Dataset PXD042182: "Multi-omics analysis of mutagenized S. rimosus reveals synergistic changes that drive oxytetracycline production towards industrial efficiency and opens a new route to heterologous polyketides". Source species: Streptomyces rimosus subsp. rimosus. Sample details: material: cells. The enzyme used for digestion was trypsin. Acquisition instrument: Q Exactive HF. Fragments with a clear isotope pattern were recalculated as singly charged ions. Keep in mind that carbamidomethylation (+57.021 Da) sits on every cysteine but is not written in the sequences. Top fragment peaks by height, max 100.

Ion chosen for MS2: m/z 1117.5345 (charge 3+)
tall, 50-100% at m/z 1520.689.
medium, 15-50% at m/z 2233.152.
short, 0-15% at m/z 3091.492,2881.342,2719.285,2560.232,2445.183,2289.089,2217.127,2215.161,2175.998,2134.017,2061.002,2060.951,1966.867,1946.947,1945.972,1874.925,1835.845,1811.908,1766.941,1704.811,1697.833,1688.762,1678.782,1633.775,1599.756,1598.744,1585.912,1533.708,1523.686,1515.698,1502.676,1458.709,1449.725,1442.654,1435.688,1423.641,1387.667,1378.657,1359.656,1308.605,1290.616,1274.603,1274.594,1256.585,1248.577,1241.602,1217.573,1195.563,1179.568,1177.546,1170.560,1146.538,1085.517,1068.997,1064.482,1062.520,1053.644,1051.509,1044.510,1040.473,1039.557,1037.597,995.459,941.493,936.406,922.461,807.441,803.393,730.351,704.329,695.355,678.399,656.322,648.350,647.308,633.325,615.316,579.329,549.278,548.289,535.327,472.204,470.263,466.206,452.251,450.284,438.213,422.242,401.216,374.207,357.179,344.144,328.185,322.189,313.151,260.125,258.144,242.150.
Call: TGTPIYGTDGVLDDAGIAIPDEQEDEVEKFR 99%
PTMs: none | Molecular formula: C145H224N36O55 | Error: -0.6 ppm | Bonds covered: 25 of 30 | Source protein: BFN domain-containing protein (SRIMR7_35870, A0ABY3ZDI0) | Position in protein: 111-141 | Order not fixed by the main ion series: T1-T3, G7-T8, G10-V11, F30-R31
Ions assigned:
322.189,y2
450.284,y3
579.329,y4
678.399,y5
807.441,y6
922.461,y7
1051.509,y8
1179.568,y9
1308.605,y10
1423.641,y11
1520.689,y12
1633.775,y13
1704.811,y14
1874.925,y16
1945.972,y17
2061.002,y18
2175.998,y19
2289.089,y20
2445.183,y22
2560.232,y23
1359.656,y25(2+)
2881.342,y26
3091.492,y28
260.125,b3
357.179,b4
470.263,b5
633.325,b6
1062.520,b11
1290.616,b13
1533.708,b16
1502.676,y12-H2O
452.251,b5-H2O
615.316,b6-H2O
1044.510,b11-H2O
1515.698,b16-H2O
242.150,internal-AGI
258.144,internal-EK
328.185,internal-VLD
344.144,internal-LDD
374.207,internal-PIY
647.308,internal-PIYGTD